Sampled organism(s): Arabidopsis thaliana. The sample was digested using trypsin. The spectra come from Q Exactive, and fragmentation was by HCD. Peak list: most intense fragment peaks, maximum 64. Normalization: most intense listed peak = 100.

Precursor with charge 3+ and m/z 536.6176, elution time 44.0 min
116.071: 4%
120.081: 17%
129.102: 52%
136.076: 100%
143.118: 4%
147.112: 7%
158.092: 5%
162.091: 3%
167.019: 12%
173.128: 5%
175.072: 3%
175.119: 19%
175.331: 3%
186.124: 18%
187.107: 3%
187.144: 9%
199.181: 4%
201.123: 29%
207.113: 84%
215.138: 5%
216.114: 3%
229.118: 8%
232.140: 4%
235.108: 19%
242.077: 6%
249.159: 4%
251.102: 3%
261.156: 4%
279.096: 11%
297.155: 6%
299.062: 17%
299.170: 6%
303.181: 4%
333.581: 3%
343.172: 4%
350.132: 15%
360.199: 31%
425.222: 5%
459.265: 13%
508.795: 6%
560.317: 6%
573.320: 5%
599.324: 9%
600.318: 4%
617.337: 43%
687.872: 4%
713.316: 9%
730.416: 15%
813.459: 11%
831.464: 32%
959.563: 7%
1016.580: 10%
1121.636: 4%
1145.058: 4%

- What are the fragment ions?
  y1 +R: 175.119
y2 +G: 232.140
y3 +A: 303.181
y4 +G: 360.199
y5 +V: 459.265
y6 +T: 560.317
y7 +G: 617.337
y8 +I: 730.416
y9 +T: 831.464
y10 +K: 959.563
y11 +G: 1016.580
y11(2+): 508.795
y12(2+) +E: 573.320
b2 +AY: 235.108
b3 +D: 350.132
y1-NH3: 158.092
y4-NH3: 343.172
y7-H2O: 599.324
y7-NH3: 600.318
y9-H2O: 813.459
a2: 207.113
internal TV-CO: 173.128
internal GK: 186.124
internal TI-CO: 187.144
internal TV: 201.123
internal TI: 215.138
internal DL: 229.118
internal YD-CO: 251.102
internal YD: 279.096
imm. Y: 136.076

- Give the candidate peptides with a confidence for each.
  * AYDLEGKTIGTVGAGR, 99%

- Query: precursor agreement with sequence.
  The m/z should be 536.6178 in theory, so the error is -0.3 ppm.

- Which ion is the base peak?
  m/z: 136.076 | Ion: imm. Y | Description: the immonium ion of tyrosine